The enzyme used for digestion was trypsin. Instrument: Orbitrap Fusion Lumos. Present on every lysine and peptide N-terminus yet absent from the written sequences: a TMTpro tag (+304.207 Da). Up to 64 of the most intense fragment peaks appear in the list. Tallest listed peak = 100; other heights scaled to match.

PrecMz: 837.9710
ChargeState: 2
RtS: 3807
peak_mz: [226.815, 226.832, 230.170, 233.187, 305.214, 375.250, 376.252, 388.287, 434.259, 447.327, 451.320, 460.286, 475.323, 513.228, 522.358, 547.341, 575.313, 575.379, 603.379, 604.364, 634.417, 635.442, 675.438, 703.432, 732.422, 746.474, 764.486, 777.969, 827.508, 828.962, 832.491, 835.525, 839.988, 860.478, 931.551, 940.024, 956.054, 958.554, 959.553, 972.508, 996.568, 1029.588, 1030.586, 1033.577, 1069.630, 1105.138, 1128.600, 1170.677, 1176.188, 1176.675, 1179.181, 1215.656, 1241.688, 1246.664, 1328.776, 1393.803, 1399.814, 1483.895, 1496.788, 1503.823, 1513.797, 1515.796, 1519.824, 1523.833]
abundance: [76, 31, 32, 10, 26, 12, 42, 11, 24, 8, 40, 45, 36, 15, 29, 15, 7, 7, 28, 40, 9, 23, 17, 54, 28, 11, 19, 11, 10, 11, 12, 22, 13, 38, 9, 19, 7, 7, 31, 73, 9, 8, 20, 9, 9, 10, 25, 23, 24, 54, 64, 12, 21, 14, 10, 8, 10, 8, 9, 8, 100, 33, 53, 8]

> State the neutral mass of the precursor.
Evaluating 2 × (m/z − 1.00728) gives 1673.927 Da.

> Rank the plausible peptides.
ELGVPASAADITAR (0.99)

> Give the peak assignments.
{"y4": 460.286, "y5": 575.313, "y10": 972.508, "y12": 1128.600, "y13": 1241.688, "b1": 434.259, "b2": 547.341, "b3": 604.364, "b4": 703.432, "b7": 958.554, "b8": 1029.588, "b10": 1215.656, "a4": 675.438, "p-18(2+)": 828.962, "int PASAAD": 513.228, "whole tag": 305.214}
Another precursor seems to contribute: AVQEQVASEKAELAK (3+), giving y1 451.320, b2 475.323, y2 522.358, b3 603.379, y3 635.442, b4 732.422, y4 764.486, y5 835.525, b5 860.478, b6 959.553, b7 1030.586, b9 1246.664, y8 1483.895